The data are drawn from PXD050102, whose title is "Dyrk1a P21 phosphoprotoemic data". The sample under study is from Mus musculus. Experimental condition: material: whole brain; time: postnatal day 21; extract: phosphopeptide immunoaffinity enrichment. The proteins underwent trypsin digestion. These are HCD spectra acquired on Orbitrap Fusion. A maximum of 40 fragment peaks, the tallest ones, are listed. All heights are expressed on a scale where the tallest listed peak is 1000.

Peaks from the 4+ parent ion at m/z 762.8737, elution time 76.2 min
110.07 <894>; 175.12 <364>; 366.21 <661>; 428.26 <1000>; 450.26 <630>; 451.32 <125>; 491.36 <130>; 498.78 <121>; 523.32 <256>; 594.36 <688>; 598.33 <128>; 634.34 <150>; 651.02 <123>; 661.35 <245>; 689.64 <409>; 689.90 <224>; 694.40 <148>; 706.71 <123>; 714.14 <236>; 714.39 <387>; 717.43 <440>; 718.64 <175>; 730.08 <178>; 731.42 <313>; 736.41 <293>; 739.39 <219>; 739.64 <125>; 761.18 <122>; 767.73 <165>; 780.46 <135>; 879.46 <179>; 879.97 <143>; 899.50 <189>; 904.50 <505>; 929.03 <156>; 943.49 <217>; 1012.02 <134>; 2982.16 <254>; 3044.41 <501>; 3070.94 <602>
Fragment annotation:
175.12  y1 +R
428.26  y4 +PGV
523.32  b2 +(tmtpro)-FA
594.36  b3 +A
731.42  b4 +H
366.21  b4++
736.41  y8-H3PO4
904.50  y10-H3PO4
717.43  y12-H3PO4++
899.50  b6-H3PO4
450.26  b6-H3PO4++
498.78  b7-H3PO4++
598.33  b9-H3PO4++
110.07  H immonium
Peptide call: (tmtpro)-FAAHVS(ph)PAQGS(ph)PK(tmtpro)PAPAAS(ph)PGVR
Est. probability: 0.95
Mods: a TMTpro tag on the N-terminus, phosphorylation on S6, phosphorylation on S11, a TMTpro tag on K13 and phosphorylation on S19
Precursor error: -0.8 ppm
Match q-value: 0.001
Protein match: Transcription factor EB (Tfeb, Q9R210)
Residues: 103-125
Organism: Mus musculus
Observed mass: 3047.466 Da